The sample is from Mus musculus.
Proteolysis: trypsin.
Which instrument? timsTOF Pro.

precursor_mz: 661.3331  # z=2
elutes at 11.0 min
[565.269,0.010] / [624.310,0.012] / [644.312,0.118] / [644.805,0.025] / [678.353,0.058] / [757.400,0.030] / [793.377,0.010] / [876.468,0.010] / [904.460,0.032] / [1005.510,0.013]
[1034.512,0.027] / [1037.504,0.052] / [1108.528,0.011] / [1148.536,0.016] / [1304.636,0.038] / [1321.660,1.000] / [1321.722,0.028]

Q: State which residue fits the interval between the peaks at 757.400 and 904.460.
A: The step is 147.060; phenylalanine (F) has residue mass 147.068 and matches it.

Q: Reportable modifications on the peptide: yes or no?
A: Yes, carbamidomethylation on the N-terminus.

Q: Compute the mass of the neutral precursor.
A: From (m/z − 1.00728) × 2 we get 1320.652 Da.

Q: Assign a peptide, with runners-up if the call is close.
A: (+57.02)-RAPFDLFENR - very likely

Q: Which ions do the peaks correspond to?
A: 1321.66 precursor, 644.31 b5, 678.35 y5, 1037.50 y8, 904.46 b7, 757.40 b6, 1108.53 y9, 876.47 a7, 565.27 y4, 793.38 y6

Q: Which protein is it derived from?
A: Heat shock protein HSP 90-alpha (Hsp90aa1, P07901), residues 347 to 356.

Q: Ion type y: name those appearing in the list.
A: y4, y5, y6, y8 and y9.

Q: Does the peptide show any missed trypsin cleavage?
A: Count: 1. Location: after R1.

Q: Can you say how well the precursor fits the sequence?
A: By calculation the m/z is 661.3360, which means an error of -4.4 ppm.